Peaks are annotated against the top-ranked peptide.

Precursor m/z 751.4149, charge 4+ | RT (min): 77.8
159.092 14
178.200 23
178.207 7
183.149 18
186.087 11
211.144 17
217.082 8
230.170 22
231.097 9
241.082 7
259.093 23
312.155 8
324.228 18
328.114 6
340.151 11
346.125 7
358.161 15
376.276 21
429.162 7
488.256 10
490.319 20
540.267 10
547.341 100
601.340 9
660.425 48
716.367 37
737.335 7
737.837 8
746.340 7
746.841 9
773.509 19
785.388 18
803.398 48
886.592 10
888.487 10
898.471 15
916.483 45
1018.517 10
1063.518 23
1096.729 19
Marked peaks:
376.276 → y1
490.319 → y2
547.341 → y3
660.425 → y4
773.509 → y5
886.592 → y6
1096.729 → y8
488.256 → b2
601.340 → b3
716.367 → b4
803.398 → b5
916.483 → b6
1063.518 → b7
785.388 → b5-H2O
898.471 → b6-H2O
888.487 → a6
183.149 → internal-PI-CO
186.087 → internal-AN
211.144 → internal-PI
217.082 → internal-TD
231.097 → internal-ET
324.228 → internal-PIL
328.114 → internal-TDE-H2O
340.151 → internal-ELD-H2O
346.125 → internal-TDE
358.161 → internal-ELD
230.170 → cleaved tag
Peptide matches:
- (tmt)-EELDSLM(ox)TDETIANVPILILGNK(tmt)	firm
Mods: a TMT 6/10/11-plex tag on the N-terminus, oxidation on M7 and a TMT 6/10/11-plex tag on K23
Theoretical neutral mass: 3001.6299 Da
Precursor error: +0.2 ppm
Matched intensity: 81%
Observed mass: 3001.630 Da
Stretches of unproven order: E1-E2, T8-V15, P16-I17

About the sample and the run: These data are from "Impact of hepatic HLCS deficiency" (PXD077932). Source species: Mus musculus. The sample: run type: fraction series; material: liver; genotype: Hlcs floxed; time: 24 h fasted; tmt mix: eGFP-injected control and iCre-injected Hlcs liver knockout; fraction: 6. Enzymatic digestion was performed using trypsin. The fragmentation method was HCD, and the measurements were made on Orbitrap Fusion Lumos.